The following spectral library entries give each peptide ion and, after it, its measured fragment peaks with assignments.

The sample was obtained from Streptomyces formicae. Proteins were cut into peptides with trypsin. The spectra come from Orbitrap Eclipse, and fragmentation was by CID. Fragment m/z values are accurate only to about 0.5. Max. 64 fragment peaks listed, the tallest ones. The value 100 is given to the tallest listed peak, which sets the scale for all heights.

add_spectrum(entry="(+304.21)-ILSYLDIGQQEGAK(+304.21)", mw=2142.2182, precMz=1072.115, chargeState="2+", x=np.array([390.33, 418.29, 451.35, 522.21, 531.37, 579.30, 618.27, 708.47, 753.52, 763.43, 781.26, 781.65, 836.48, 894.57, 895.47, 929.52, 941.44, 948.42, 958.10, 1009.66, 1010.64, 1020.37, 1021.62, 1022.20, 1022.55, 1022.97, 1036.80, 1037.28, 1046.00, 1049.63, 1094.73, 1122.66, 1123.72, 1134.61, 1135.67, 1179.70, 1249.63, 1307.71, 1362.71, 1364.00, 1435.79, 1525.83, 1564.83, 1565.53, 1565.87, 1612.85, 1613.90, 1621.88, 1692.89, 1725.98, 1726.95, 1914.02, 1966.03, 1970.08, 1983.01, 1983.95, 1984.37, 1984.97, 1985.87, 1986.22, 1986.93, 1987.30, 1988.03, 1989.10]), ab=np.array([6, 18, 26, 5, 20, 22, 9, 17, 5, 9, 7, 14, 12, 36, 11, 5, 8, 8, 6, 100, 18, 7, 66, 8, 10, 4, 4, 6, 5, 5, 4, 49, 14, 61, 5, 14, 50, 12, 30, 5, 12, 17, 22, 4, 5, 33, 9, 6, 35, 44, 7, 6, 5, 8, 20, 8, 5, 6, 16, 8, 13, 8, 27, 17]), label=["a1+", "b1+", "y1+", "", "b2+", "y3+", "b3+", "y4+", "a4+", "b4-H2O+", "", "b4+", "y5+", "b5+", "b5+ isotope", "", "", "", "", "b6+", "b6+ isotope", "", "y7+", "", "", "", "", "", "", "", "a7+", "b7+", "b7+ isotope", "y8+", "y8+ isotope", "b8+", "y9+", "b9+", "y10+", "", "b10+", "y11+", "b11+", "", "", "y12+", "y12+ isotope", "b12+", "b13+", "y13+", "y13+ isotope", "", "", "", "", "", "", "", "", "", "", "", "", ""])
Estimated probability: 99%

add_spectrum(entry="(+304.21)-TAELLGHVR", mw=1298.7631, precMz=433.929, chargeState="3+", x=np.array([175.08, 206.08, 206.54, 234.61, 235.07, 274.15, 291.13, 291.60, 303.53, 305.24, 323.19, 347.71, 348.17, 360.21, 360.77, 398.79, 399.33, 404.31, 405.52, 406.16, 411.24, 412.18, 416.22, 416.68, 417.24, 418.29, 418.74, 419.10, 420.26, 423.16, 425.26, 428.48, 451.30, 468.25, 469.22, 470.22, 477.28, 513.82, 514.36, 515.25, 515.77, 519.29, 520.27, 550.70, 551.29, 551.71, 563.28, 563.89, 570.82, 571.34, 572.32, 572.80, 573.28, 581.35, 582.29, 583.38, 606.36, 607.32, 608.30, 694.44, 695.32, 719.44, 720.44, 721.34]), ab=np.array([8, 4, 4, 13, 6, 7, 17, 18, 4, 3, 9, 19, 14, 13, 6, 5, 4, 6, 9, 14, 17, 13, 6, 6, 6, 6, 6, 7, 5, 9, 12, 7, 9, 100, 52, 6, 13, 6, 6, 6, 9, 11, 4, 4, 10, 5, 3, 5, 4, 4, 5, 6, 4, 31, 21, 5, 59, 30, 5, 5, 4, 61, 37, 3]), label=["y1+", "", "", "y4++", "", "y2+", "", "y5++", "", "", "", "y6++", "", "b4++", "", "", "", "", "", "b1+", "y3+", "", "", "", "", "", "", "", "", "", "", "", "", "y4+", "", "", "b2+", "b7++", "", "", "", "", "", "", "", "", "", "", "", "", "", "", "", "y5+", "", "", "b3+", "b3+ isotope", "", "y6+", "", "b4+", "b4+ isotope", ""])
Estimated probability: 99%

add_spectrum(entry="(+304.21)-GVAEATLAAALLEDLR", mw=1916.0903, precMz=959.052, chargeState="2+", x=np.array([288.16, 362.19, 403.19, 433.35, 461.31, 509.30, 532.46, 544.92, 580.27, 645.40, 661.38, 732.37, 758.48, 812.49, 829.41, 833.41, 838.51, 844.84, 845.37, 846.46, 849.90, 900.55, 901.47, 909.44, 924.00, 924.38, 928.48, 929.63, 933.09, 937.01, 941.01, 946.47, 950.11, 971.51, 1015.48, 1017.59, 1084.62, 1088.50, 1089.60, 1159.66, 1185.71, 1212.60, 1256.70, 1257.63, 1272.73, 1385.82, 1386.69, 1456.82, 1457.84, 1514.72, 1555.81, 1612.88, 1629.91, 1630.87, 1687.92, 1755.76, 1756.94, 1757.86, 1758.84, 1759.89, 1760.95, 1761.92, 1762.94, 1763.88]), ab=np.array([29, 18, 11, 12, 31, 9, 25, 10, 9, 14, 40, 29, 13, 25, 22, 26, 50, 13, 18, 10, 9, 35, 16, 10, 10, 17, 22, 10, 10, 10, 11, 17, 15, 33, 10, 41, 14, 50, 9, 36, 41, 11, 61, 13, 28, 57, 13, 79, 19, 15, 23, 10, 94, 25, 14, 10, 64, 25, 22, 42, 61, 100, 61, 15]), label=["y2+", "b1+", "y3+", "a2+", "b2+", "", "b3+ or y4+", "", "", "y5+", "b4+", "b5+", "y6+", "y7-NH3+", "y7+", "b6+", "", "", "", "", "", "y8+", "y8+ isotope", "", "", "", "b7-H2O+", "b7-H2O+ isotope", "", "", "", "b7+", "precursor-H2O++", "y9+", "", "b8+", "y10+", "b9+", "b9+ isotope", "b10+", "y11+", "", "y12+", "y12+ isotope", "b11+", "y13+ or b12+", "", "y14+", "y14+ isotope", "", "y15+", "", "b14+", "b14+ isotope", "", "", "", "", "", "", "", "", "", ""])
Estimated probability: 99%

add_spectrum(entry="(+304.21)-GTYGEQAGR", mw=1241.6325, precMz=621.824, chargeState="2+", x=np.array([230.18, 232.13, 286.17, 305.17, 362.22, 406.78, 413.12, 414.18, 431.21, 461.64, 463.23, 470.70, 475.32, 506.21, 506.87, 543.26, 569.49, 584.82, 585.35, 586.79, 588.74, 595.89, 598.28, 599.83, 600.79, 603.74, 604.16, 606.78, 609.55, 610.31, 612.82, 613.31, 613.61, 615.75, 617.34, 626.33, 780.40, 812.37, 881.39, 916.44, 922.60, 938.41, 940.45, 1010.54, 1011.47, 1013.48, 1065.62, 1067.31, 1068.50, 1069.06, 1069.43, 1070.36, 1082.50, 1083.41, 1084.49, 1085.06, 1085.52, 1086.49, 1087.51, 1088.53, 1111.49, 1112.63, 1113.33, 1114.52]), ab=np.array([4, 3, 3, 4, 6, 3, 5, 3, 29, 2, 7, 4, 3, 3, 2, 2, 4, 4, 3, 4, 3, 3, 5, 10, 8, 3, 5, 3, 4, 4, 54, 8, 3, 4, 3, 5, 6, 38, 9, 4, 3, 5, 13, 3, 18, 11, 3, 4, 16, 3, 6, 4, 94, 35, 45, 3, 100, 59, 23, 30, 4, 3, 4, 3]), label=["", "y2+", "y3-NH3+", "", "b1+", "", "", "", "y4+", "", "b2+", "", "", "", "", "y5-NH3+", "", "", "", "", "", "", "a3+", "", "", "", "", "", "", "", "precursor-H2O++", "", "", "", "y6+", "b3+", "y7+", "b5+", "y8+", "", "", "", "b6+", "", "b7+", "", "", "", "b8+", "", "", "", "", "", "", "", "", "", "", "", "", "", "", ""])
Estimated probability: 99%

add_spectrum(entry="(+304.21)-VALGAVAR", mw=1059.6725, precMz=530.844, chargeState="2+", x=np.array([158.07, 175.07, 229.17, 230.11, 232.14, 233.16, 305.30, 323.21, 328.22, 358.68, 376.21, 404.31, 408.23, 416.16, 443.81, 456.17, 473.31, 475.31, 493.27, 495.92, 499.75, 509.82, 513.92, 519.02, 521.89, 524.75, 586.39, 587.53, 588.44, 645.41, 657.49, 658.35, 688.54, 716.47, 756.44, 815.58, 816.45, 828.41, 828.74, 829.60, 831.54, 882.46, 885.54, 886.59, 887.41, 888.65, 899.61, 900.57, 901.58, 902.58, 903.60, 904.60, 905.57, 906.58, 907.56, 910.51, 912.61, 928.61, 929.60, 930.64, 931.57, 932.55, 933.67, 934.60]), ab=np.array([3, 11, 8, 5, 2, 2, 4, 3, 4, 9, 10, 42, 11, 1, 1, 2, 13, 12, 2, 1, 2, 10, 1, 1, 33, 2, 11, 1, 17, 12, 60, 2, 1, 46, 7, 41, 1, 3, 1, 3, 21, 1, 2, 41, 3, 2, 22, 100, 27, 48, 86, 76, 82, 56, 3, 1, 1, 2, 4, 4, 7, 3, 2, 2]), label=["y1-NH3+", "y1+", "y2-NH3+", "", "", "", "", "", "y3-NH3+", "", "a1+", "b1+", "", "", "", "", "y5+", "b2+", "", "", "", "", "", "", "precursor-H2O++", "", "y6+", "y6+ isotope", "b3+", "b4+", "y7+", "y7+ isotope", "", "b5+", "", "b6+", "b6+ isotope", "", "", "", "", "", "", "b7+", "b7+ isotope", "", "", "", "", "", "", "", "", "", "", "", "", "", "", "", "", "", "", ""])
Estimated probability: 99%

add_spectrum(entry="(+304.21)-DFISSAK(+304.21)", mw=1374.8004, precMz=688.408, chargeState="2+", x=np.array([230.24, 420.26, 451.30, 493.65, 494.10, 520.88, 521.42, 522.34, 526.67, 533.84, 564.79, 565.28, 566.32, 567.26, 568.72, 569.30, 609.36, 620.26, 621.41, 635.65, 637.29, 639.63, 645.18, 647.77, 648.39, 652.38, 653.16, 657.99, 663.60, 667.63, 670.35, 676.36, 676.82, 679.44, 680.39, 696.38, 749.33, 756.96, 767.36, 797.83, 809.49, 810.20, 854.40, 925.55, 929.29, 929.80, 930.44, 944.92, 945.49, 953.85, 954.38, 956.57, 957.45, 1071.60, 1144.47, 1146.56, 1214.61, 1215.66, 1216.64, 1217.65, 1218.70, 1219.66, 1220.70, 1221.62]), ab=np.array([5, 44, 25, 8, 5, 5, 5, 10, 5, 5, 5, 9, 6, 20, 5, 13, 15, 6, 9, 11, 6, 6, 6, 7, 8, 7, 9, 6, 6, 8, 12, 6, 17, 31, 28, 41, 9, 6, 16, 6, 18, 5, 6, 15, 5, 9, 10, 5, 7, 7, 7, 45, 6, 7, 5, 21, 15, 53, 19, 29, 100, 41, 33, 29]), label=["", "b1+", "y1+", "", "", "", "", "y2+", "", "", "", "", "", "b2+", "", "", "y3+", "", "", "", "", "", "", "", "", "a3+", "", "", "", "", "", "", "", "precursor-H2O++", "b3+", "y4+", "b4-H2O+", "", "b4+", "", "y5+", "", "b5+", "b6+", "", "", "", "", "", "", "", "y6+", "y6+ isotope", "", "", "", "", "", "", "", "", "", "", ""])
Estimated probability: 99%